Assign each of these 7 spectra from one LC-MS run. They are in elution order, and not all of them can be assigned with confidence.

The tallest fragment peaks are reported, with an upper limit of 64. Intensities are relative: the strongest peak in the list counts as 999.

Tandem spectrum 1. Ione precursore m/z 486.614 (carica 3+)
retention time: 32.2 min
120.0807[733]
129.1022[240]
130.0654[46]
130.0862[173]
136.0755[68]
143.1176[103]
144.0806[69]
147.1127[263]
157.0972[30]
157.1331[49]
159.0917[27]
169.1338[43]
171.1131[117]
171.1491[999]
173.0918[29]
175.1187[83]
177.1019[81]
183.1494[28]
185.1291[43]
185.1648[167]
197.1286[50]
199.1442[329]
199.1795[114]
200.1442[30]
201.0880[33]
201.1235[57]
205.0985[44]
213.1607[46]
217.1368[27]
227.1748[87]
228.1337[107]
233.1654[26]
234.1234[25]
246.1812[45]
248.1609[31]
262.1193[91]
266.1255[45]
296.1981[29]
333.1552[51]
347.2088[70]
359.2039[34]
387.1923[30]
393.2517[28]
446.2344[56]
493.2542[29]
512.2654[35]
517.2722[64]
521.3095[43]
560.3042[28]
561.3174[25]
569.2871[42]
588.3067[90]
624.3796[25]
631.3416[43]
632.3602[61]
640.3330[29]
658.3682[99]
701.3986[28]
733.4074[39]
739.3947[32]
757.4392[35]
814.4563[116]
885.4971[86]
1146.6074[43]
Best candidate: VVLGGFAGVHQFVK - 99%
Chemical formula: C70H108N18O16; Bond coverage: 10 of 13
What each peak is:
120.0807[733] "imm F"
129.1022[240] "y1-H2O"
130.0654[46] "?"
130.0862[173] "y1-NH3"
136.0755[68] "?"
143.1176[103] "internal LG-CO"
144.0806[69] "?"
147.1127[263] "y1"
157.0972[30] "internal GV"
157.1331[49] "?"
159.0917[27] "?"
169.1338[43] "?"
171.1131[117] "internal LG"
171.1491[999] "a2"
173.0918[29] "?"
175.1187[83] "?"
177.1019[81] "internal GF-CO"
183.1494[28] "?"
185.1291[43] "?"
185.1648[167] "internal VL-CO"
197.1286[50] "y3²⁺"
199.1442[329] "b2"
199.1795[114] "?"
200.1442[30] "?"
201.0880[33] "?"
201.1235[57] "?"
205.0985[44] "internal GF"
213.1607[46] "internal VL"
217.1368[27] "?"
227.1748[87] "?"
228.1337[107] "internal LGG"
233.1654[26] "?"
234.1234[25] "?"
246.1812[45] "y2"
248.1609[31] "?"
262.1193[91] "internal GGF"
266.1255[45] "internal HQ"
296.1981[29] "?"
333.1552[51] "internal GGFA"
347.2088[70] "?"
359.2039[34] "?"
387.1923[30] "?"
393.2517[28] "y3"
446.2344[56] "?"
493.2542[29] "?"
512.2654[35] "internal VHQF"
517.2722[64] "?"
521.3095[43] "y4"
560.3042[28] "?"
561.3174[25] "?"
569.2871[42] "?"
588.3067[90] "?"
624.3796[25] "?"
631.3416[43] "?"
632.3602[61] "?"
640.3330[29] "?"
658.3682[99] "y5"
701.3986[28] "b8"
733.4074[39] "?"
739.3947[32] "?"
757.4392[35] "y6"
814.4563[116] "y7"
885.4971[86] "y8"
1146.6074[43] "y11"
Probable second peptide in the scan: ILLVSGTALAASPSR, charge 3, m/z 485.96; its peaks: y1 175.1187, b2 227.1748, y3 359.2039, y4 446.2344, y5 517.2722, y6 588.3067

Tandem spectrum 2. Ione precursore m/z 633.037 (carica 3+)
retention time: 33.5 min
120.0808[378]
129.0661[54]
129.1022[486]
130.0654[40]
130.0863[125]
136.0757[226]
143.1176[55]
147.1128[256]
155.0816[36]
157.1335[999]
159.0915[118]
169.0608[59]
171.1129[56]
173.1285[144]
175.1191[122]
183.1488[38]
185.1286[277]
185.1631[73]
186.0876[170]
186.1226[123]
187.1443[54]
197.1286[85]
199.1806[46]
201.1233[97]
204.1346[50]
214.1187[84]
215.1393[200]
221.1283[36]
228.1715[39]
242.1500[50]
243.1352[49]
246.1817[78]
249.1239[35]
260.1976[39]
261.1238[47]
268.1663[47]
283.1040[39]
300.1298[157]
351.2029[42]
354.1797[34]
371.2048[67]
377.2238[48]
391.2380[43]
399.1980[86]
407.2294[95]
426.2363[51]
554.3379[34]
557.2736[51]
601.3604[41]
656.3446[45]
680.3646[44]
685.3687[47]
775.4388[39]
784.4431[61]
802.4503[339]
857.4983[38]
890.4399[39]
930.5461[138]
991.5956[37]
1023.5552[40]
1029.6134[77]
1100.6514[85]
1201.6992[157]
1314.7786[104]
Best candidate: ALGQNVLTAVKPSQLMVK - 50%; alternatively AIGQNVLTAVKPSQLMVK - 50%
The sequence fits with Ile and with Leu.
What each peak is (top candidate):
120.0808[378] "?"
129.0661[54] "?"
129.1022[486] "y1-H2O"
130.0654[40] "?"
130.0863[125] "y1-NH3"
136.0757[226] "?"
143.1176[55] "internal LG-CO"
147.1128[256] "y1"
155.0816[36] "?"
157.1335[999] "a2"
159.0915[118] "?"
169.0608[59] "?"
171.1129[56] "internal LG"
173.1285[144] "?"
175.1191[122] "?"
183.1488[38] "?"
185.1286[277] "b2"
185.1631[73] "?"
186.0876[170] "internal GQ"
186.1226[123] "internal NV-CO"
187.1443[54] "internal LT-CO"
197.1286[85] "internal LT-H2O"
199.1806[46] "?"
201.1233[97] "?"
204.1346[50] "?"
214.1187[84] "internal NV"
215.1393[200] "internal LT"
221.1283[36] "?"
228.1715[39] "y2-H2O"
242.1500[50] "b3"
243.1352[49] "?"
246.1817[78] "y2"
249.1239[35] "?"
260.1976[39] "?"
261.1238[47] "?"
268.1663[47] "?"
283.1040[39] "?"
300.1298[157] "internal GQN"
351.2029[42] "?"
354.1797[34] "?"
371.2048[67] "?"
377.2238[48] "y3"
391.2380[43] "?"
399.1980[86] "internal GQNV"
407.2294[95] "?"
426.2363[51] "internal PSQL"
554.3379[34] "?"
557.2736[51] "internal PSQLM"
601.3604[41] "?"
656.3446[45] "internal PSQLMV"
680.3646[44] "?"
685.3687[47] "?"
775.4388[39] "?"
784.4431[61] "y7-H2O"
802.4503[339] "y7"
857.4983[38] "?"
890.4399[39] "?"
930.5461[138] "y8"
991.5956[37] "?"
1023.5552[40] "?"
1029.6134[77] "y9"
1100.6514[85] "y10"
1201.6992[157] "y11"
1314.7786[104] "y12"

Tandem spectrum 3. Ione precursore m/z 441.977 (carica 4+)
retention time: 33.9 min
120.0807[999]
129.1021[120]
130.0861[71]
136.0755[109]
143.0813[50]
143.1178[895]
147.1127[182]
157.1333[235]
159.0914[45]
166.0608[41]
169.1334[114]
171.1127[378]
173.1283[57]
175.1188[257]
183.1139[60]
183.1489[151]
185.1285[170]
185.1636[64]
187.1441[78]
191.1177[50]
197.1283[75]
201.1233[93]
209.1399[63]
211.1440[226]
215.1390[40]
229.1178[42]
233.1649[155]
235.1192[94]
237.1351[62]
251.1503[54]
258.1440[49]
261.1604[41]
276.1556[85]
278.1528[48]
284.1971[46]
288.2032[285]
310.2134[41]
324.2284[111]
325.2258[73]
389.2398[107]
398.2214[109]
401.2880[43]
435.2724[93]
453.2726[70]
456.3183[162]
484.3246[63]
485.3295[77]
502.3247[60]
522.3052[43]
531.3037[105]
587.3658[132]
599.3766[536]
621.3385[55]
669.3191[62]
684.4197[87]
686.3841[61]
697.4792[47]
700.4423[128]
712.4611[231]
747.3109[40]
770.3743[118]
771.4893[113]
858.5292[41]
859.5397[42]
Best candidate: FIHVPYHSFDSFIR - 90%
Chemical formula: C86H117N21O20; Bond coverage: 6 of 13
What each peak is:
120.0807[999] "imm F"
129.1021[120] "?"
130.0861[71] "?"
136.0755[109] "imm Y"
143.0813[50] "?"
143.1178[895] "?"
147.1127[182] "?"
157.1333[235] "?"
159.0914[45] "?"
166.0608[41] "?"
169.1334[114] "?"
171.1127[378] "?"
173.1283[57] "?"
175.1188[257] "y1"
183.1139[60] "?"
183.1489[151] "?"
185.1285[170] "?"
185.1636[64] "?"
187.1441[78] "?"
191.1177[50] "?"
197.1283[75] "?"
201.1233[93] "?"
209.1399[63] "?"
211.1440[226] "?"
215.1390[40] "?"
229.1178[42] "?"
233.1649[155] "a2"
235.1192[94] "?"
237.1351[62] "?"
251.1503[54] "?"
258.1440[49] "?"
261.1604[41] "b2"
276.1556[85] "?"
278.1528[48] "?"
284.1971[46] "?"
288.2032[285] "y2"
310.2134[41] "?"
324.2284[111] "?"
325.2258[73] "?"
389.2398[107] "?"
398.2214[109] "b3"
401.2880[43] "?"
435.2724[93] "y3"
453.2726[70] "?"
456.3183[162] "?"
484.3246[63] "?"
485.3295[77] "?"
502.3247[60] "?"
522.3052[43] "y4"
531.3037[105] "?"
587.3658[132] "?"
599.3766[536] "?"
621.3385[55] "?"
669.3191[62] "?"
684.4197[87] "?"
686.3841[61] "?"
697.4792[47] "?"
700.4423[128] "?"
712.4611[231] "?"
747.3109[40] "internal PYHSFD"
770.3743[118] "?"
771.4893[113] "?"
858.5292[41] "?"
859.5397[42] "?"

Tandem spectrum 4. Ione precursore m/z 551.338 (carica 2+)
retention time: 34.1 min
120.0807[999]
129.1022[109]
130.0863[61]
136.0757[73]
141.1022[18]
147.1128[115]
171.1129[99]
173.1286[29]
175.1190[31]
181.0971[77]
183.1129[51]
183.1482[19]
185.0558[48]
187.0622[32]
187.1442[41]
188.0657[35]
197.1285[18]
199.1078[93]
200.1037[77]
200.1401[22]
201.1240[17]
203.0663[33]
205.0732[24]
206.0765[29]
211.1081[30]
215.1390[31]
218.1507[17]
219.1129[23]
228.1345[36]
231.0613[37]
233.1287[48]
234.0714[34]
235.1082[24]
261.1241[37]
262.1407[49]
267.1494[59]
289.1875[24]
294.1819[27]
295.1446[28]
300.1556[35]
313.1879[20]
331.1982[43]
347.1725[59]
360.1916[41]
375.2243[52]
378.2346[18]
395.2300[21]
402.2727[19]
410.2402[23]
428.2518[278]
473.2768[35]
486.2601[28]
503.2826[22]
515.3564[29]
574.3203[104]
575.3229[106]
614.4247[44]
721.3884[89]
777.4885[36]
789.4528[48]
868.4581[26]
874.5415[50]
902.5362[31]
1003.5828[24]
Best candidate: LNPYVLIAAK - 90%
Chemical formula: C53H88N12O13; Bond coverage: 8 of 9
What each peak is:
120.0807[999] "?"
129.1022[109] "y1-H2O"
130.0863[61] "y1-NH3"
136.0757[73] "imm Y"
141.1022[18] "?"
147.1128[115] "y1"
171.1129[99] "?"
173.1286[29] "?"
175.1190[31] "?"
181.0971[77] "?"
183.1129[51] "?"
183.1482[19] "?"
185.0558[48] "?"
187.0622[32] "?"
187.1442[41] "?"
188.0657[35] "?"
197.1285[18] "?"
199.1078[93] "?"
200.1037[77] "?"
200.1401[22] "a2"
201.1240[17] "y2-NH3"
203.0663[33] "?"
205.0732[24] "?"
206.0765[29] "?"
211.1081[30] "b2-NH3"
215.1390[31] "?"
218.1507[17] "y2"
219.1129[23] "?"
228.1345[36] "b2"
231.0613[37] "?"
233.1287[48] "?"
234.0714[34] "?"
235.1082[24] "?"
261.1241[37] "?"
262.1407[49] "?"
267.1494[59] "?"
289.1875[24] "y3"
294.1819[27] "?"
295.1446[28] "?"
300.1556[35] "?"
313.1879[20] "?"
331.1982[43] "?"
347.1725[59] "?"
360.1916[41] "?"
375.2243[52] "?"
378.2346[18] "?"
395.2300[21] "?"
402.2727[19] "y4"
410.2402[23] "?"
428.2518[278] "?"
473.2768[35] "?"
486.2601[28] "?"
503.2826[22] "?"
515.3564[29] "y5"
574.3203[104] "?"
575.3229[106] "?"
614.4247[44] "y6"
721.3884[89] "?"
777.4885[36] "y7"
789.4528[48] "?"
868.4581[26] "?"
874.5415[50] "y8"
902.5362[31] "?"
1003.5828[24] "?"
Probable second peptide in the scan: DDFFAQLDK, charge 2, m/z 549.76; its peaks: b2 231.0613, y2 262.1407, y3 375.2243, y4 503.2826, y5 574.3203, y6 721.3884, y7 868.4581

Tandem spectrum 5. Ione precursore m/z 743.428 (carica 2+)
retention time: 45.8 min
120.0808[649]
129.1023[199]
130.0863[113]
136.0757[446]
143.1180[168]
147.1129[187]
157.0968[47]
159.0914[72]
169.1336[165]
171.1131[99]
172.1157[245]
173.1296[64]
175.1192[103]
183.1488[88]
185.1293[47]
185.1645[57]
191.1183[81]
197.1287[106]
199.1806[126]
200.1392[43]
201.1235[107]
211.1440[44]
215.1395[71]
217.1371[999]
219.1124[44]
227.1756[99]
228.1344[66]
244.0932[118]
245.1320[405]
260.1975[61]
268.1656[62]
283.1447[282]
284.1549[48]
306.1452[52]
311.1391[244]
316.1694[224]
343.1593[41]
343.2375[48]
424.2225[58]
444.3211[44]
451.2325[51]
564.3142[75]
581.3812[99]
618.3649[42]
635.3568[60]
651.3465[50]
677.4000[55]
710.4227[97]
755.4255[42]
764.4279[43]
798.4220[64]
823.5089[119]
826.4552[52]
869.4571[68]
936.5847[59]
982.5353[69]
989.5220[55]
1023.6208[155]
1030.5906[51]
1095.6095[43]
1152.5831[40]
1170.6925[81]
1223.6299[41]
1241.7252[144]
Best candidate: MIAFSILEHALLK - 99%
Chemical formula: C70H116N16O17S; Bond coverage: 10 of 12
What each peak is:
120.0808[649] "imm F"
129.1023[199] "y1-H2O"
130.0863[113] "y1-NH3"
136.0757[446] "?"
143.1180[168] "?"
147.1129[187] "y1"
157.0968[47] "?"
159.0914[72] "?"
169.1336[165] "?"
171.1131[99] "?"
172.1157[245] "?"
173.1296[64] "internal SI-CO"
175.1192[103] "?"
183.1488[88] "?"
185.1293[47] "internal IA"
185.1645[57] "?"
191.1183[81] "internal AF-CO"
197.1287[106] "?"
199.1806[126] "internal IL-CO"
200.1392[43] "?"
201.1235[107] "internal SI"
211.1440[44] "?"
215.1395[71] "?"
217.1371[999] "a2"
219.1124[44] "internal AF"
227.1756[99] "internal IL"
228.1344[66] "?"
244.0932[118] "?"
245.1320[405] "b2"
260.1975[61] "y2"
268.1656[62] "?"
283.1447[282] "?"
284.1549[48] "?"
306.1452[52] "internal AFS"
311.1391[244] "?"
316.1694[224] "b3"
343.1593[41] "?"
343.2375[48] "?"
424.2225[58] "?"
444.3211[44] "y4"
451.2325[51] "internal LEHA"
564.3142[75] "?"
581.3812[99] "y5"
618.3649[42] "?"
635.3568[60] "?"
651.3465[50] "?"
677.4000[55] "?"
710.4227[97] "y6"
755.4255[42] "?"
764.4279[43] "?"
798.4220[64] "?"
823.5089[119] "y7"
826.4552[52] "?"
869.4571[68] "?"
936.5847[59] "y8"
982.5353[69] "?"
989.5220[55] "?"
1023.6208[155] "y9"
1030.5906[51] "?"
1095.6095[43] "?"
1152.5831[40] "?"
1170.6925[81] "y10"
1223.6299[41] "?"
1241.7252[144] "y11"
Probable second peptide in the scan: FYIILSPVAAYYAHGFAPVK, charge 3, m/z 743.07; its peaks: b2 311.1391, y3 343.2375, b3 424.2225, y6 618.3649, y7 755.4255, y8 826.4552, y9 989.5220, y10 1152.5831, y11 1223.6299

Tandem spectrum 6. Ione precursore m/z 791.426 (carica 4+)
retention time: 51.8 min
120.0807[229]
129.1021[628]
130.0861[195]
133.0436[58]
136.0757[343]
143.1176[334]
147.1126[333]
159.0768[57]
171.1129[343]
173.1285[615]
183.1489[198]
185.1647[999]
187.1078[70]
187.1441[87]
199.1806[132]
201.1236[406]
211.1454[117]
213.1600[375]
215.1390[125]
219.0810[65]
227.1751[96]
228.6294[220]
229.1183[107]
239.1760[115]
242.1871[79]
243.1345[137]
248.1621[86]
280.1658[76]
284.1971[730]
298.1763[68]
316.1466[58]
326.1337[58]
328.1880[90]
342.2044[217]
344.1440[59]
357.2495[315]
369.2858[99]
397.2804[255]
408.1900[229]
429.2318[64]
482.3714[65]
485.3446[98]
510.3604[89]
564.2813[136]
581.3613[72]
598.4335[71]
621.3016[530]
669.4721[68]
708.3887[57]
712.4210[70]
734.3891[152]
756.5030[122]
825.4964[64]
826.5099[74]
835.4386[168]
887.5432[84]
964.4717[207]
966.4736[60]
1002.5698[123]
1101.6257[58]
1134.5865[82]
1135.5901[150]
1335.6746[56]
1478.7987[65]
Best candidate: VIEVDIMKDYIDHLLTYVDMSALKPLK - 90%
Chemical formula: C145H236N32O42S2; Bond coverage: 11 of 26
What each peak is:
120.0807[229] "?"
129.1021[628] "y1-H2O"
130.0861[195] "y1-NH3"
133.0436[58] "?"
136.0757[343] "imm Y"
143.1176[334] "?"
147.1126[333] "y1"
159.0768[57] "?"
171.1129[343] "?"
173.1285[615] "?"
183.1489[198] "?"
185.1647[999] "a2"
187.1078[70] "?"
187.1441[87] "?"
199.1806[132] "?"
201.1236[406] "?"
211.1454[117] "?"
213.1600[375] "b2"
215.1390[125] "?"
219.0810[65] "?"
227.1751[96] "?"
228.6294[220] "?"
229.1183[107] "?"
239.1760[115] "?"
242.1871[79] "y2-H2O"
243.1345[137] "?"
248.1621[86] "?"
280.1658[76] "?"
284.1971[730] "?"
298.1763[68] "?"
316.1466[58] "?"
326.1337[58] "internal EVD-H2O"
328.1880[90] "internal VDI"
342.2044[217] "b3"
344.1440[59] "internal EVD"
357.2495[315] "y3"
369.2858[99] "?"
397.2804[255] "?"
408.1900[229] "?"
429.2318[64] "?"
482.3714[65] "?"
485.3446[98] "y4"
510.3604[89] "?"
564.2813[136] "?"
581.3613[72] "?"
598.4335[71] "y5"
621.3016[530] "?"
669.4721[68] "y6"
708.3887[57] "?"
712.4210[70] "?"
734.3891[152] "?"
756.5030[122] "y7"
825.4964[64] "?"
826.5099[74] "?"
835.4386[168] "?"
887.5432[84] "y8"
964.4717[207] "?"
966.4736[60] "?"
1002.5698[123] "y9"
1101.6257[58] "y10"
1134.5865[82] "?"
1135.5901[150] "?"
1335.6746[56] "?"
1478.7987[65] "?"

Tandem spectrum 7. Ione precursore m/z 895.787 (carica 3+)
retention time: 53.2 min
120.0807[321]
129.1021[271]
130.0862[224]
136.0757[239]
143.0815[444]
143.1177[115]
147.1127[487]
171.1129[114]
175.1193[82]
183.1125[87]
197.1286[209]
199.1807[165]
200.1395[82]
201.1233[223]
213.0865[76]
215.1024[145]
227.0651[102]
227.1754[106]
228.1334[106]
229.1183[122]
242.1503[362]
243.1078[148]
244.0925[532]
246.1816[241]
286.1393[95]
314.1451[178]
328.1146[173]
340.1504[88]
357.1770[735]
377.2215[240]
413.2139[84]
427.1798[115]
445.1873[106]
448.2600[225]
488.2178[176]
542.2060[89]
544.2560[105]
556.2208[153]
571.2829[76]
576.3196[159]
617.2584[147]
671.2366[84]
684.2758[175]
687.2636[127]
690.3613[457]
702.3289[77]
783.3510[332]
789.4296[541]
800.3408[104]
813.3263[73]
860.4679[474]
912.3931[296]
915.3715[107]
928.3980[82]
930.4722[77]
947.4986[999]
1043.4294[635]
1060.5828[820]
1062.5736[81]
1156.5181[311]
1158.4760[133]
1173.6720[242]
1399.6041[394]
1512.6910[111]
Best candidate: AAVDPDDVEMLQDLILSAVNQAMVK - 99%
Chemical formula: C115H193N29O40S2; Bond coverage: 19 of 24
What each peak is:
120.0807[321] "?"
129.1021[271] "y1-H2O"
130.0862[224] "y1-NH3"
136.0757[239] "?"
143.0815[444] "b2"
143.1177[115] "internal AV-CO"
147.1127[487] "y1"
171.1129[114] "internal AV"
175.1193[82] "?"
183.1125[87] "internal LS-H2O"
197.1286[209] "?"
199.1807[165] "internal LI-CO"
200.1395[82] "?"
201.1233[223] "internal LS"
213.0865[76] "internal DP"
215.1024[145] "internal VD"
227.0651[102] "?"
227.1754[106] "internal LI"
228.1334[106] "?"
229.1183[122] "internal VE"
242.1503[362] "b3"
243.1078[148] "internal NQ"
244.0925[532] "internal QD"
246.1816[241] "y2"
286.1393[95] "internal AVD"
314.1451[178] "internal NQA"
328.1146[173] "internal DPD"
340.1504[88] "?"
357.1770[735] "b4"
377.2215[240] "y3"
413.2139[84] "internal AVNQ"
427.1798[115] "internal VDPD"
445.1873[106] "internal NQAM"
448.2600[225] "y4"
488.2178[176] "internal MLQD"
542.2060[89] "?"
544.2560[105] "?"
556.2208[153] "?"
571.2829[76] "?"
576.3196[159] "y5"
617.2584[147] "?"
671.2366[84] "?"
684.2758[175] "?"
687.2636[127] "internal PDDVEM"
690.3613[457] "y6"
702.3289[77] "?"
783.3510[332] "b8"
789.4296[541] "y7"
800.3408[104] "?"
813.3263[73] "?"
860.4679[474] "y8"
912.3931[296] "b9"
915.3715[107] "?"
928.3980[82] "?"
930.4722[77] "y9-NH3"
947.4986[999] "y9"
1043.4294[635] "b10"
1060.5828[820] "y10"
1062.5736[81] "?"
1156.5181[311] "b11"
1158.4760[133] "?"
1173.6720[242] "y11"
1399.6041[394] "b13"
1512.6910[111] "b14"

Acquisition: Cleaved with trypsin. Instrument used: Q Exactive HF. Fragmentation used: HCD.